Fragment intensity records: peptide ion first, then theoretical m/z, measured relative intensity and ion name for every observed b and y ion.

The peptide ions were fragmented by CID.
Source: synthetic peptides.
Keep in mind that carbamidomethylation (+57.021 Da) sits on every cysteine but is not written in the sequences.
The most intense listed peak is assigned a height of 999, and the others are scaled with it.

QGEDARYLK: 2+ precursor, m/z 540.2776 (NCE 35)
186.087 ... 57 = b2
260.197 ... 80 = y2
290.184 ... 20 = y4^2
315.130 ... 84 = b3
325.703 ... 462 = y5^2
383.216 ... 140 = y6^2
410.683 ... 67 = b7^2
423.260 ... 133 = y3
430.157 ... 281 = b4
447.738 ... 102 = y7^2
467.225 ... 790 = b8^2
501.194 ... 26 = b5
579.361 ... 65 = y4
650.398 ... 999 = y5
657.295 ... 73 = b6
765.425 ... 291 = y6
820.358 ... 133 = b7
894.468 ... 106 = y7
933.442 ... 477 = b8
951.489 ... 165 = y8

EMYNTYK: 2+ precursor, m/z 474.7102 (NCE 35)
147.113 ... 124 = y1
261.090 ... 71 = b2
263.137 ... 3 = y4^2
310.176 ... 581 = y2
344.669 ... 420 = y5^2
410.189 ... 23 = y6^2
411.224 ... 823 = y3
424.154 ... 8 = b3
525.267 ... 999 = y4
538.197 ... 5 = b4
639.244 ... 3 = b5
688.330 ... 923 = y5
802.308 ... 10 = b6
819.371 ... 11 = y6

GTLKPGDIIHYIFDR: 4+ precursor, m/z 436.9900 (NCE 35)
159.076 ... 442 = b2
175.119 ... 514 = y1
200.631 ... 4 = b4^2
249.158 ... 216 = b5^2
272.160 ... 20 = b3
275.653 ... 37 = y4^2
284.145 ... 8 = y6^3
290.146 ... 67 = y2
335.182 ... 86 = b7^2
357.184 ... 359 = y5^2
359.534 ... 126 = y8^3
391.724 ... 92 = b8^2
397.877 ... 84 = y9^3
399.221 ... 193 = b11^3
400.255 ... 67 = b4
416.884 ... 34 = y10^3
425.714 ... 272 = y6^2
437.214 ... 342 = y3
448.266 ... 8 = b9^2
449.235 ... 122 = y11^3
482.256 ... 402 = y7^2
491.933 ... 698 = y12^3
497.308 ... 18 = b5
516.795 ... 60 = b10^2
538.798 ... 282 = y8^2
550.298 ... 602 = y4
554.330 ... 55 = b6
563.310 ... 40 = y14^3
596.311 ... 100 = y9^2
598.327 ... 152 = b11^2
624.822 ... 36 = y10^2
654.869 ... 77 = b12^2
669.357 ... 169 = b7
673.349 ... 999 = y11^2
713.362 ... 195 = y5
728.403 ... 12 = b13^2
737.396 ... 6 = y12^2
782.441 ... 5 = b8
850.421 ... 15 = y6
963.505 ... 1 = y7